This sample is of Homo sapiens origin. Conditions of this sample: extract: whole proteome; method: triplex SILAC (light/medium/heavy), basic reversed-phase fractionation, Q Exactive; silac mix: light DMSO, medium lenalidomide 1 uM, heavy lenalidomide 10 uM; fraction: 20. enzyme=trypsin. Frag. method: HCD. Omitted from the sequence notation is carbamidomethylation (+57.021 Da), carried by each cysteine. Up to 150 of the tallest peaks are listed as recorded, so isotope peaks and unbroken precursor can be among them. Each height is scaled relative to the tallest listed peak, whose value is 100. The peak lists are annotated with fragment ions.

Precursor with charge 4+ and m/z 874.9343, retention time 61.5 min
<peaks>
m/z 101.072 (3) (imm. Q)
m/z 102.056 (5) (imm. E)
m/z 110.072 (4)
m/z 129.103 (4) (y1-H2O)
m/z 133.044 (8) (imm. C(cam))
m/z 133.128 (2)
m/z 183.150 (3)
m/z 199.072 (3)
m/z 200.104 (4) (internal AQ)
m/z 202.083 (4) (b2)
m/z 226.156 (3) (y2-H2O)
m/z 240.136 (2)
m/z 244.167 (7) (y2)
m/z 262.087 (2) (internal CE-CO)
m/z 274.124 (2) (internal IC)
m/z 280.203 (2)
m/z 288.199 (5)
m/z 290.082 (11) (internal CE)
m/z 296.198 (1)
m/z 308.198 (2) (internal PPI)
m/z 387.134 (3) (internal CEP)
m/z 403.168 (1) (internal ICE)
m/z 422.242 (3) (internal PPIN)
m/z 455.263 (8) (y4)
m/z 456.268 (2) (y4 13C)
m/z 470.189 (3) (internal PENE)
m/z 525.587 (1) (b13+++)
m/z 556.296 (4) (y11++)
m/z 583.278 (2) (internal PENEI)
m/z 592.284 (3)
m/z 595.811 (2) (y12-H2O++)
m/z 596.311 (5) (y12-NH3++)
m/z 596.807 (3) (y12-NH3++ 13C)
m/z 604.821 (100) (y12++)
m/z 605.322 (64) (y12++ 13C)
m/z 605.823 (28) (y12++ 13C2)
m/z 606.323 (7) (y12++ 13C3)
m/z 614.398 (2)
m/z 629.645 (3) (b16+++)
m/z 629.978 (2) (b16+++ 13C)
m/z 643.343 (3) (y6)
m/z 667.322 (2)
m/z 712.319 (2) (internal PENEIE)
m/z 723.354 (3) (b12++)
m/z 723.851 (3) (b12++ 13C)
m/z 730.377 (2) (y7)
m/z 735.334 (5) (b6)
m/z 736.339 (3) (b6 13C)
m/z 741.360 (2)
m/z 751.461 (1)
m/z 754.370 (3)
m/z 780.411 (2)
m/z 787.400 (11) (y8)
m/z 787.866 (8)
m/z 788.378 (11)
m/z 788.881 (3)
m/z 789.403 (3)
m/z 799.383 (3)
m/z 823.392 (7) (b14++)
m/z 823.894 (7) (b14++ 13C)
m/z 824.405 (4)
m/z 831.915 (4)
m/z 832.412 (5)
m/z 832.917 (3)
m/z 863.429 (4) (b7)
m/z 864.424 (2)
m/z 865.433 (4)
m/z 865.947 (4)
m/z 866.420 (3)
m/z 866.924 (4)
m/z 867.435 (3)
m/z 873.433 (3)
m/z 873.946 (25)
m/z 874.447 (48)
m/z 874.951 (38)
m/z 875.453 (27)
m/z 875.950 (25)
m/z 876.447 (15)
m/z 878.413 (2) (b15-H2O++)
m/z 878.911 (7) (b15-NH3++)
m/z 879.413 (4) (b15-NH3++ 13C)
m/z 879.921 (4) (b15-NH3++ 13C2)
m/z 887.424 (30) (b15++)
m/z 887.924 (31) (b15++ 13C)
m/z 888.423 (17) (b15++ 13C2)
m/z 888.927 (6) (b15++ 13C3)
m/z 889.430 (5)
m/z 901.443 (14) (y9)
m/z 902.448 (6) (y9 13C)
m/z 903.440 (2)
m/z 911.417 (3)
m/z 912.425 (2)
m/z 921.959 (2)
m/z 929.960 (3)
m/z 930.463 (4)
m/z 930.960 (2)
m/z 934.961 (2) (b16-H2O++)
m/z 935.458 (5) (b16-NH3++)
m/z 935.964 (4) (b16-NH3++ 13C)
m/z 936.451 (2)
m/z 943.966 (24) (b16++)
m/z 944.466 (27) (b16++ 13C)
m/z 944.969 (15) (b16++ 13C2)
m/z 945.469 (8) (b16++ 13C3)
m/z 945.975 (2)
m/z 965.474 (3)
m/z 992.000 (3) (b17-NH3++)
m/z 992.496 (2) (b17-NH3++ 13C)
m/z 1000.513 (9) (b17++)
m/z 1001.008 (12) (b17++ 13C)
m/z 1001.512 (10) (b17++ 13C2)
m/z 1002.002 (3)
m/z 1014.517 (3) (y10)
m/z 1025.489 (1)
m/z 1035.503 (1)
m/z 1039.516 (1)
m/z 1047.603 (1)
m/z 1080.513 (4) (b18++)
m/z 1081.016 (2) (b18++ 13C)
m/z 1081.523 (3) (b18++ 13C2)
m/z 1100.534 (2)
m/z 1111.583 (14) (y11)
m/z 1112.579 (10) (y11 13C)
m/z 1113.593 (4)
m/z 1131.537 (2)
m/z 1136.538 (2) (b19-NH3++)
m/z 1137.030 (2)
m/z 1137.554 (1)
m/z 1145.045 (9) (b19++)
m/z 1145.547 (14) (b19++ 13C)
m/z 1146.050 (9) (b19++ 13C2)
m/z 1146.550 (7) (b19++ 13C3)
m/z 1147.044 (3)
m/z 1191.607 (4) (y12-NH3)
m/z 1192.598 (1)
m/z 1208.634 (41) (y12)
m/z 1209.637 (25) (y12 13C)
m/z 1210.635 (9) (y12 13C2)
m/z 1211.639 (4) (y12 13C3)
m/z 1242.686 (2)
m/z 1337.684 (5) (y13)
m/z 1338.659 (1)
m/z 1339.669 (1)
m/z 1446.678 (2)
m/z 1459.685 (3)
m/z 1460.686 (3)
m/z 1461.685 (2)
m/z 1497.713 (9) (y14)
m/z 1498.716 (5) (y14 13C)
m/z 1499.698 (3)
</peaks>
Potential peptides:
- NSEKFEKPENEIEAQLICEPPINGSSTPNPK [0.99]
Mods: only the fixed ones
Precursor mass error: +7.2 ppm
Explained intensity: 69%
Backbone bonds with an ion: 19 of 30
Species: Homo sapiens
Observed mass: 3495.708 Da